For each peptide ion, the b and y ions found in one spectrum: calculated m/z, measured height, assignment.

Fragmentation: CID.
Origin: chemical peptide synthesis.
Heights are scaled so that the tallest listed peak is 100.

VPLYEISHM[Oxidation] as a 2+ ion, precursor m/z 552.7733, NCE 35
166.053 / 14% (y1);
197.128 / 35% (b2);
303.112 / 9% (y2);
310.213 / 26% (b3);
316.639 / 1% (y5²⁺);
390.144 / 23% (y3);
398.171 / 2% (y6²⁺);
454.713 / 5% (y7²⁺);
470.250 / 18% (b8²⁺);
473.276 / 14% (b4);
503.228 / 44% (y4);
602.318 / 15% (b5);
632.271 / 27% (y5);
715.403 / 15% (b6);
795.334 / 60% (y6);
802.435 / 5% (b7);
908.418 / 100% (y7);
939.493 / 31% (b8)

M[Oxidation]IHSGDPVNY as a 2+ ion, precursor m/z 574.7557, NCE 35
182.081 / 3% (y1);
261.127 / 3% (b2);
296.124 / 23% (y2);
377.663 / 2% (b7²⁺);
427.197 / 7% (b8²⁺);
484.219 / 100% (b9²⁺);
492.245 / 12% (y4);
657.266 / 16% (b6);
754.319 / 3% (b7);
853.387 / 64% (b8);
888.385 / 1% (y8);
967.430 / 13% (b9)

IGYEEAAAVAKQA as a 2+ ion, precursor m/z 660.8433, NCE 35
218.114 / 13% (y2);
329.698 / 2% (y7²⁺);
334.176 / 2% (b3);
346.208 / 21% (y3);
417.246 / 41% (y4);
463.219 / 7% (b4);
494.259 / 3% (y10²⁺);
516.314 / 23% (y5);
552.290 / 5% (b11²⁺);
575.791 / 7% (y11²⁺);
587.351 / 27% (y6);
592.261 / 6% (b5);
604.301 / 38% (y12²⁺);
616.320 / 100% (b12²⁺);
729.425 / 13% (y8);
734.336 / 19% (b7);
805.373 / 23% (b8);
858.468 / 11% (y9);
904.441 / 54% (b9);
975.478 / 45% (b10);
987.511 / 8% (y10);
1103.573 / 49% (b11);
1150.574 / 2% (y11);
1207.595 / 3% (y12)

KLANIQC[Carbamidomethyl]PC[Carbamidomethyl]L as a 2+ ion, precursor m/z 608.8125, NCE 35
242.186 / 3% (b2);
292.133 / 8% (y2);
313.223 / 5% (b3);
389.185 / 94% (y3);
414.723 / 2% (b7²⁺);
427.266 / 5% (b4);
463.250 / 3% (b8²⁺);
540.350 / 39% (b5);
543.265 / 36% (b9²⁺);
549.216 / 61% (y4);
668.409 / 48% (b6);
677.275 / 27% (y5);
790.359 / 10% (y6);
828.440 / 100% (b7);
904.402 / 11% (y7);
925.492 / 4% (b8);
975.439 / 5% (y8);
1085.523 / 2% (b9);
1088.523 / 2% (y9)

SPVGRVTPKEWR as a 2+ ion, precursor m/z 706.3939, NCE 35
284.160 / 3% (b3);
341.182 / 2% (b4);
361.198 / 88% (y2);
458.256 / 3% (y7²⁺);
461.777 / 2% (b9²⁺);
490.241 / 3% (y3);
497.283 / 10% (b5);
526.298 / 3% (b10²⁺);
536.307 / 2% (y8²⁺);
564.817 / 4% (y9²⁺);
596.352 / 4% (b6);
614.352 / 4% (y10²⁺);
618.336 / 2% (y4);
619.338 / 6% (b11²⁺);
662.878 / 6% (y11²⁺);
697.399 / 45% (b7);
715.389 / 11% (y5);
816.436 / 10% (y6);
915.505 / 20% (y7);
922.547 / 23% (b9);
1051.589 / 100% (b10);
1237.669 / 12% (b11)

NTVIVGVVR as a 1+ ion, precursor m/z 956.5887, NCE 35
274.187 / 9% (y2);
315.166 / 94% (b3);
373.256 / 8% (y3);
428.250 / 100% (b4);
430.277 / 51% (y4);
527.319 / 36% (b5);
529.346 / 43% (y5);
584.340 / 90% (b6);
642.430 / 43% (y6);
683.409 / 83% (b7);
741.498 / 65% (y7);
782.477 / 23% (b8);
842.546 / 34% (y8)

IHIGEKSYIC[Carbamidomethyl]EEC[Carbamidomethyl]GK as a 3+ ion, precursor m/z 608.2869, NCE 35
251.150 / 15% (b2);
364.234 / 10% (b3);
391.644 / 1% (y6²⁺);
448.186 / 1% (y7²⁺);
493.208 / 3% (y4);
521.290 / 4% (b9²⁺);
529.718 / 2% (y8²⁺);
550.298 / 2% (b5);
573.234 / 6% (y9²⁺);
601.305 / 6% (b10²⁺);
622.250 / 3% (y5);
637.281 / 3% (y10²⁺);
665.827 / 1% (b11²⁺);
678.393 / 4% (b6);
701.802 / 2% (y11²⁺);
730.313 / 22% (y12²⁺);
765.425 / 2% (b7);
782.281 / 11% (y6);
786.855 / 100% (y13²⁺);
810.363 / 2% (b13²⁺);
838.874 / 2% (b14²⁺);
855.385 / 2% (y14²⁺);
895.365 / 4% (y7);
1041.573 / 1% (b9);
1058.428 / 1% (y8);
1145.460 / 3% (y9)

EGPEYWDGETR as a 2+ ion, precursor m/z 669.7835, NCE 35
276.167 / 12% (y2);
284.124 / 3% (b3);
405.209 / 3% (y3);
413.167 / 4% (b4);
462.231 / 20% (y4);
463.704 / 2% (y7²⁺);
576.230 / 28% (b5);
577.258 / 58% (y5);
605.262 / 12% (y10²⁺);
762.309 / 6% (b6);
763.337 / 100% (y6);
877.336 / 4% (b7);
926.400 / 28% (y7);
934.358 / 1% (b8);
1063.400 / 11% (b9)

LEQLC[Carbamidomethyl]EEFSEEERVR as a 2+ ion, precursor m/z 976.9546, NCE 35
274.187 / 2% (y2);
371.193 / 17% (b3);
430.288 / 20% (y3);
484.277 / 7% (b4);
526.262 / 8% (y8²⁺);
559.331 / 34% (y4);
590.783 / 7% (y9²⁺);
644.307 / 7% (b5);
655.305 / 7% (y10²⁺);
688.374 / 27% (y5);
735.320 / 28% (y11²⁺);
773.350 / 6% (b6);
791.862 / 14% (y12²⁺);
817.416 / 8% (y6);
840.365 / 5% (b13²⁺);
855.891 / 100% (y13²⁺);
889.899 / 3% (b14²⁺);
902.392 / 15% (b7);
904.448 / 11% (y7);
920.413 / 12% (y14²⁺);
1049.461 / 6% (b8);
1051.517 / 40% (y8);
1136.493 / 5% (b9);
1180.559 / 24% (y9);
1265.535 / 3% (b10);
1309.602 / 9% (y10);
1394.578 / 6% (b11);
1469.633 / 9% (y11);
1523.621 / 7% (b12);
1582.717 / 2% (y12);
1679.722 / 18% (b13);
1778.790 / 25% (b14)

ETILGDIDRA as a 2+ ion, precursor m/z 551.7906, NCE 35
231.098 / 2% (b2);
246.156 / 4% (y2);
344.182 / 11% (b3);
361.183 / 14% (y3);
380.203 / 5% (y7²⁺);
436.745 / 8% (y8²⁺);
457.266 / 15% (b4);
474.267 / 18% (y4);
487.269 / 1% (y9²⁺);
507.267 / 9% (b9²⁺);
514.287 / 4% (b5);
589.294 / 17% (y5);
629.314 / 3% (b6);
646.315 / 100% (y6);
742.398 / 2% (b7);
759.400 / 32% (y7);
872.484 / 8% (y8)

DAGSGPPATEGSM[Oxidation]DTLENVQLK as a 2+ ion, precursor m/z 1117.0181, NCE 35
388.146 / 13% (b5);
485.199 / 2% (b6);
487.324 / 13% (y4);
582.252 / 2% (b7);
601.367 / 28% (y5);
653.289 / 15% (b8);
730.409 / 39% (y6);
754.337 / 11% (b9);
790.877 / 2% (y14²⁺);
826.396 / 2% (y15²⁺);
843.493 / 24% (y7);
874.922 / 4% (y16²⁺);
883.379 / 26% (b10);
940.401 / 4% (b11);
944.541 / 26% (y8);
951.959 / 100% (y18²⁺);
995.475 / 37% (y19²⁺);
1023.986 / 89% (y20²⁺);
1027.433 / 9% (b12);
1059.568 / 35% (y9);
1174.468 / 4% (b13);
1206.604 / 13% (y10);
1289.495 / 9% (b14);
1293.635 / 15% (y11);
1350.657 / 78% (y12);
1390.543 / 7% (b15);
1479.700 / 35% (y13);
1503.627 / 11% (b16);
1580.747 / 50% (y14);
1632.669 / 11% (b17);
1651.784 / 4% (y15);
1746.712 / 7% (b18);
1748.837 / 15% (y16);
1845.781 / 15% (b19);
1973.839 / 7% (b20)